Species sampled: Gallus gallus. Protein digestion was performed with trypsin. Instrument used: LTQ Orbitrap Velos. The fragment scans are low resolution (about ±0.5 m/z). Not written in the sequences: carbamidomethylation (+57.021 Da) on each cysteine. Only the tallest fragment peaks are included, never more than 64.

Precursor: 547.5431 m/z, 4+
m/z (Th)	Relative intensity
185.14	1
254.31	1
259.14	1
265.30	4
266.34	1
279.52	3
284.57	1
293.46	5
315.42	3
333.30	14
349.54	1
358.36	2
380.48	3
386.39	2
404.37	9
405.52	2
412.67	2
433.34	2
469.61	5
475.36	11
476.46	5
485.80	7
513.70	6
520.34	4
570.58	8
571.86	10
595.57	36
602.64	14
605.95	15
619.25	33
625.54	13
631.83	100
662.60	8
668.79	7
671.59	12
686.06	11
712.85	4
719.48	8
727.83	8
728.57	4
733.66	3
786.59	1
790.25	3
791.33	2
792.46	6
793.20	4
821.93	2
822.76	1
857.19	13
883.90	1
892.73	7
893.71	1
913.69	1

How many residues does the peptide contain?
Residue count: 20.

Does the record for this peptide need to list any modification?
No.

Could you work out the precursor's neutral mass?
By the relation M = (m/z − 1.00728) × 4, M is 2186.143 Da.

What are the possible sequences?
VLNMKPTEILAMIEEAAGTR
Confidence: secure
Other contenders: none close

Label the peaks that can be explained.
333.30 = y3 | 404.37 = y4 | 475.36 = y5 | 570.58 = b10++ | 605.95 = b11++ | 671.59 = b12++ | 727.83 = b13++ | 857.19 = b15++ | 892.73 = b16++ | 386.39 = y4-H2O | 405.52 = y4 iso1 | 476.46 = y5 iso1

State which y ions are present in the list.
y3, y4 and y5.

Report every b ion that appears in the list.
b10, b11, b12, b13, b15 and b16.

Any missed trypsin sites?
It has none.

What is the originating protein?
Structural maintenance of chromosomes protein 2 (SMC2, Q90988), residues 153 to 172.